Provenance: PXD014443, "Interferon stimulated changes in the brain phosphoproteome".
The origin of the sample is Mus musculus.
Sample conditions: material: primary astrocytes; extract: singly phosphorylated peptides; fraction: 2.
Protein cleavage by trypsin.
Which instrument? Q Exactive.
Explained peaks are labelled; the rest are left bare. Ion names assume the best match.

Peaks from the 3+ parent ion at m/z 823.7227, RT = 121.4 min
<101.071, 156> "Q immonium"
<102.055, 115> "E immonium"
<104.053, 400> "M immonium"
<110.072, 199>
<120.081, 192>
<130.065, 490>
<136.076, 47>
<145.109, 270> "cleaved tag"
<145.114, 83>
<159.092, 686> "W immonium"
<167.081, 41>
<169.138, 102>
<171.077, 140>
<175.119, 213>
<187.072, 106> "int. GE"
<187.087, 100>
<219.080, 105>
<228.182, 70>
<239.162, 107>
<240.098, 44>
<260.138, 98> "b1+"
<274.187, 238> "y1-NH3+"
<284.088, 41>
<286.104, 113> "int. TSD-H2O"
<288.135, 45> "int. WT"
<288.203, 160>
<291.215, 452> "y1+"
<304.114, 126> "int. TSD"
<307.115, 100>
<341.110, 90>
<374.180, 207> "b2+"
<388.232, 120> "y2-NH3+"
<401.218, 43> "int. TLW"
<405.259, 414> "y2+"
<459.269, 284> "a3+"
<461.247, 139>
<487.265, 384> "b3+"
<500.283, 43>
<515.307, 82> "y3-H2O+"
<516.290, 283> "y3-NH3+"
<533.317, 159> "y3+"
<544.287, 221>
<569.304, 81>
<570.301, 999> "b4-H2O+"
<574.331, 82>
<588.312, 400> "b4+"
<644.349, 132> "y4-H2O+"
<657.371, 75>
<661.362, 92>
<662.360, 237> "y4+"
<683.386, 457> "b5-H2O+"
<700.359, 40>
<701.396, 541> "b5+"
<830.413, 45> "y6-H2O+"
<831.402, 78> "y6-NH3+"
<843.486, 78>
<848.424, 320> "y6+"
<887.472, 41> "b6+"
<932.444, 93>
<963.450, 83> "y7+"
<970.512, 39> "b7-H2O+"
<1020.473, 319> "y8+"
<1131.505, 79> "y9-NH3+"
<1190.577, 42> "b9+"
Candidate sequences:
  [iTRAQ4plex]-DNLTLWTSDMQGDGEEQNK[iTRAQ4plex] - firm, 99%
Modified residues: an iTRAQ 4-plex tag on the N-terminus and an iTRAQ 4-plex tag on K19
Elemental formula: C97[13C]6H161N27[15N]2O39S
Matched intensity: 72%
Bond coverage: 14 of 18
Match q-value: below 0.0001
From protein: 14-3-3 protein epsilon (Ywhae, P62259)
Organism: Mus musculus
Measured neutral mass: 2468.146 Da